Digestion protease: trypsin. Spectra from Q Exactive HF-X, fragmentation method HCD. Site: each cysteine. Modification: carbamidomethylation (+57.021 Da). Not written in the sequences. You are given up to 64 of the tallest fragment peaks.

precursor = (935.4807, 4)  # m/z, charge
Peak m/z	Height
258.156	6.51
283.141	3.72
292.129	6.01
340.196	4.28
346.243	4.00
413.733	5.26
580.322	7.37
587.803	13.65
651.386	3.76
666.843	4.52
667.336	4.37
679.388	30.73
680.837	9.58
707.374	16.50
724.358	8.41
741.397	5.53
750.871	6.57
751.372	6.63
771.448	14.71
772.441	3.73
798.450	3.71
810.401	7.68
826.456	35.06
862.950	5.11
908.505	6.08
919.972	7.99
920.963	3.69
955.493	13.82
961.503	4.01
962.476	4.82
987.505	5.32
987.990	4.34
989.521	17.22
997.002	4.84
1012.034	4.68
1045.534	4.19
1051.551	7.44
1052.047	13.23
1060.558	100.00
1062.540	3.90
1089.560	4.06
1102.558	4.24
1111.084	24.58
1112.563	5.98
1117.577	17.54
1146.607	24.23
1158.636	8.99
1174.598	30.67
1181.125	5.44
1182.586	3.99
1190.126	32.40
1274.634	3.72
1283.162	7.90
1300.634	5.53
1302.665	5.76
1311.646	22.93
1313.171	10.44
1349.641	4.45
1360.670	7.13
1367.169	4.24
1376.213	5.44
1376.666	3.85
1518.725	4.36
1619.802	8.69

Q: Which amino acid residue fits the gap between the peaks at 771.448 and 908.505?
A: A residue mass of 137.059, that of histidine (H), matches the observed gap of 137.057.

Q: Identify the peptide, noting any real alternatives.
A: RTPPAGVFYQGWSATPIANGSLGHDIHHPRGDAKK, near certain

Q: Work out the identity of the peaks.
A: 346.24 y3 +AKK; 771.45 y7; 908.51 y8 +H; 1158.64 y10 +IH; 862.95 y16 2+; 919.97 y17 2+ +N; 955.49 y18 2+ +A; 1012.03 y19 2+ +I; 1060.56 y20 2+ +P; 707.37 y20 3+; 1111.08 y21 2+ +T; 1146.61 y22 2+ +A; 1190.13 y23 2+ +S; 1283.16 y24 2+ +W; 258.16 b2 +RT; 580.32 b6; 679.39 b7 +V; 340.20 b7 2+; 826.46 b8 +F; 413.73 b8 2+; 989.52 b9 +Y; 1117.58 b10 +Q; 1174.60 b11 +G; 587.80 b11 2+; 1360.67 b12 +W; 680.84 b12 2+; 724.36 b13 2+ +S; 1619.80 b15 +AT; 810.40 b15 2+; 1051.55 y20-H2O 2+; 1052.05 y20-NH3 2+; 1102.56 y21-NH3 2+; 1181.13 y23-H2O 2+; 1274.63 y24-NH3 2+; 1302.67 y25-H2O 2+; 1367.17 y26-NH3 2+; 750.87 b14-H2O 2+; 751.37 b14-NH3 2+; 292.13 int YQ

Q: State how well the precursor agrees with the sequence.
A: The theoretical value, m/z 935.4805, yields a relative error of +0.3 ppm.

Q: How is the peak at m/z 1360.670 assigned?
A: m/z 1360.670 is b12: the first 12 residues (RTPPAGVFYQGW), charge 1+.

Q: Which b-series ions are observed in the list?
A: b2, b6, b7, b8, b9, b10, b11, b12, b13 and b15.